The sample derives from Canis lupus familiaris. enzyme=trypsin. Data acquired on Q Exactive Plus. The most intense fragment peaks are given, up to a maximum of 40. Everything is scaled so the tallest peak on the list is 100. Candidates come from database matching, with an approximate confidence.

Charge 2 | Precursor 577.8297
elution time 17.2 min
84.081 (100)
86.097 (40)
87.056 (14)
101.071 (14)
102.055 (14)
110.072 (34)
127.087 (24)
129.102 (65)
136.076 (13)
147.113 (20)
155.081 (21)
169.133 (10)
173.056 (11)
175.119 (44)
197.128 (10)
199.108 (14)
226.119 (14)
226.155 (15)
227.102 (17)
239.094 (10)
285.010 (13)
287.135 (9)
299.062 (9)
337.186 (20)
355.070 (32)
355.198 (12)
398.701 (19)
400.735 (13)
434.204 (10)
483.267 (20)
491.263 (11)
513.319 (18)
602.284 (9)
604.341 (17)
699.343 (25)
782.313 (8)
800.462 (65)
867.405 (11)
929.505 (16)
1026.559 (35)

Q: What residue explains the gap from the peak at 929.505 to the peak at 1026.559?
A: A difference of 97.054 is observed; it matches proline (P), residue mass 97.053.

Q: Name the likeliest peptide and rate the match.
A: KPEPVLATGSR, 0.99

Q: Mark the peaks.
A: 84.08 [Imm-K-NH3] | 86.10 [Imm-L/I] | 102.06 [Imm-E] | 175.12 [y1] | 226.16 [b2] | 337.19 [b3-H2O] | 355.20 [b3] | 400.74 [y8++] | 491.26 [y5] | 604.34 [y6] | 800.46 [y8] | 929.51 [y9] | 1026.56 [y10]

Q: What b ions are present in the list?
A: b2 and b3.

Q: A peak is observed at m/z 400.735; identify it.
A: The ion at m/z 400.735 is y8++, corresponding to the last 8 residues (PVLATGSR), charge 2+.

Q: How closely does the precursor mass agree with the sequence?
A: The error is -0.6 ppm, given a calculated m/z of 577.8300.